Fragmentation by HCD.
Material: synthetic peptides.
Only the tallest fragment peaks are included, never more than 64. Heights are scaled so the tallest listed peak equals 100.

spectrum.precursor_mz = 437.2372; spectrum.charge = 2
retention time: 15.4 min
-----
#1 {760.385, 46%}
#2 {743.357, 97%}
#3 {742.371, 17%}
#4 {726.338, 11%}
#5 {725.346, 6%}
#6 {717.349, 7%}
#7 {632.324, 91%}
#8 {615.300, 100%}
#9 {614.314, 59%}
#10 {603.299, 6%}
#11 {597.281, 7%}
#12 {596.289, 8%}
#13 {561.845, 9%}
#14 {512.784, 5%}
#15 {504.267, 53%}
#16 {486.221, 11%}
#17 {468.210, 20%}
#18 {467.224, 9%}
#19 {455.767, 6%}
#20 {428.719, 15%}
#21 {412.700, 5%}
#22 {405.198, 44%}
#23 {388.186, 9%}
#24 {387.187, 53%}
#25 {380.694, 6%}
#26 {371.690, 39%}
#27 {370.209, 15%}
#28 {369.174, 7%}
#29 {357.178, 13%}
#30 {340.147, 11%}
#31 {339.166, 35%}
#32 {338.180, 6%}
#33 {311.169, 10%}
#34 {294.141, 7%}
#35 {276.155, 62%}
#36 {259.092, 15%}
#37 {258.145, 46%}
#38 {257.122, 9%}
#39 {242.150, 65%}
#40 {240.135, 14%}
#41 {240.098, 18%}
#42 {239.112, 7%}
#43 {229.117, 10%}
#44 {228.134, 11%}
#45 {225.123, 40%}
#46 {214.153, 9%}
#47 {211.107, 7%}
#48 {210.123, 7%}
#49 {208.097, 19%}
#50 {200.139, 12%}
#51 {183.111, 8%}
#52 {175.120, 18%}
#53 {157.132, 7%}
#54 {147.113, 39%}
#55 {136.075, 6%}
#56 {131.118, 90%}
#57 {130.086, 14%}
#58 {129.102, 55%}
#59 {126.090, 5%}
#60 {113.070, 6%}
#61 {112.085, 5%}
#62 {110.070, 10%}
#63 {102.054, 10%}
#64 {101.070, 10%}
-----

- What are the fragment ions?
  147.113 y1 | 276.155 y2 | 405.198 y3 | 504.267 y4 | 632.324 y5 | 760.385 y6 | 380.694 y6++ | 242.150 b2 | 370.209 b3 | 129.102 y1-H2O | 130.086 y1-NH3 | 258.145 y2-H2O | 387.187 y3-H2O | 614.314 y5-H2O | 615.300 y5-NH3 | 742.371 y6-H2O | 743.357 y6-NH3 | 371.690 y6-H2O++ | 225.123 b2-NH3 | 214.153 a2 | 200.139 internal-QV-CO | 211.107 internal-VE-H2O | 228.134 internal-QV | 229.117 internal-VE | 257.122 internal-QQ | 259.092 internal-EE | 339.166 internal-QVE-H2O | 357.178 internal-QVE | 486.221 internal-QVEE | 101.070 imm(Q) | 102.054 imm(E)

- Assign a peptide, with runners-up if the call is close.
  #1 LQQVEEK | 99%

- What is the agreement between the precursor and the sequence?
  Calculated m/z 437.2374 implies an error of -0.6 ppm.